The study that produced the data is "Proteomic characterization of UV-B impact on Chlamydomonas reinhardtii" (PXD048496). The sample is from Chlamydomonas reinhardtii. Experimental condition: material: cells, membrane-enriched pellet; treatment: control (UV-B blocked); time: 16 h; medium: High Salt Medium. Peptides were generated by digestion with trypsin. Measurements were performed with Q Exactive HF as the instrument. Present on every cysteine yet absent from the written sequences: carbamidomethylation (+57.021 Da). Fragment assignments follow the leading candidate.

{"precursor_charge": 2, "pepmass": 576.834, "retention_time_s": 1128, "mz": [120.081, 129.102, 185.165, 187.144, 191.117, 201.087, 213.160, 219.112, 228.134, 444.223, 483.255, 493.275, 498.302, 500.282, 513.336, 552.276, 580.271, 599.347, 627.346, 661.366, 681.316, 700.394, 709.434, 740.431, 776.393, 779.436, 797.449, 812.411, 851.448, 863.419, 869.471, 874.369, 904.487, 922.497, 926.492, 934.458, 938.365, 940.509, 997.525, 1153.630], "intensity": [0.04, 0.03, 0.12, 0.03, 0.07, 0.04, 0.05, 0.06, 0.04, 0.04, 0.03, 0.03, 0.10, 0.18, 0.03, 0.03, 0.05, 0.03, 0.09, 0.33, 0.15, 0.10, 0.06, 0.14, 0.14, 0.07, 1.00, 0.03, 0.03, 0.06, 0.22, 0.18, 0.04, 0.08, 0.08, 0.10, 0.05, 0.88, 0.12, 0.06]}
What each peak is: 498.302 [y(4)]; 627.346 [y(5)]; 740.431 [y(6)]; 869.471 [y(7)]; 940.509 [y(8)]; 213.160 [b(2)]; 129.102 [y(1)-18]; 922.497 [y(8)-18]; 185.165 [a(2)]
Candidate peptides:
1. VIAEIEHTLK, 0.99
Chemical formula: C52H89N13O16
Bond coverage: 5 of 9
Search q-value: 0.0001